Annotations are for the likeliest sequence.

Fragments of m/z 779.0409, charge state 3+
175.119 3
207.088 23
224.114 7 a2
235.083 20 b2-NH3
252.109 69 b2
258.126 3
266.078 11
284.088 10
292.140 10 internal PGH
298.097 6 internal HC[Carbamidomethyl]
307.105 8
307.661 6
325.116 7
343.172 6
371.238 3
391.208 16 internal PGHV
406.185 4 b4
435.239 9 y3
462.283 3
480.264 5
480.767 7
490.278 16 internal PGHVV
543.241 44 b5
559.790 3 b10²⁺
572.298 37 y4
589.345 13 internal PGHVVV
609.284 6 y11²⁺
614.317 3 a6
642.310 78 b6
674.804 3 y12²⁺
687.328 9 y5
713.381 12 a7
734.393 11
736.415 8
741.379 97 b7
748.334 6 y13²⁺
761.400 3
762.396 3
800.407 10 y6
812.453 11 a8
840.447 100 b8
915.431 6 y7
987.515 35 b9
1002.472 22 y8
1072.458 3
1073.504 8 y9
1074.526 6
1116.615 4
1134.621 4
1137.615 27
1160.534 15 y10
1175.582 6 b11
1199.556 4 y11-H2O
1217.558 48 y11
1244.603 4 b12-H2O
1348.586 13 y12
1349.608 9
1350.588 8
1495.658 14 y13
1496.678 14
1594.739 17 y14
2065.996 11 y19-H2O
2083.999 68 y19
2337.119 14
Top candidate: HNPGHVVVFMGSASDIDHC[Carbamidomethyl]KK [0.99]
Mods: carbamidomethylation on C19 | Chemical formula: C100H155N31O30S2 | Monoisotopic mass: 2334.0998 Da | Precursor mass error: +0.5 ppm | Explained intensity: 80% | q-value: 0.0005 | Protein: PurE domain-containing protein (NEMVEDRAFT_v1g142804, A7T273) | Precursor neutral mass: 2334.101 Da | Residues whose order the peaks leave open: H1-N2, P3-G4, C19-K21

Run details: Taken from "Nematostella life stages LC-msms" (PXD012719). The sample under study is from Nematostella vectensis. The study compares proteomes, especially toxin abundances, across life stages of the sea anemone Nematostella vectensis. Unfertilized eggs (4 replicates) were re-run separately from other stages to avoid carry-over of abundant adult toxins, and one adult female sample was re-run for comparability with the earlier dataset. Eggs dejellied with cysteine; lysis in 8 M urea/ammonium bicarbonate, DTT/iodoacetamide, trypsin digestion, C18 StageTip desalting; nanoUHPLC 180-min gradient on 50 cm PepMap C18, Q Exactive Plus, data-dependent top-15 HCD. Digestion enzyme: trypsin. The software merged each recognised isotope cluster into one peak at charge 1.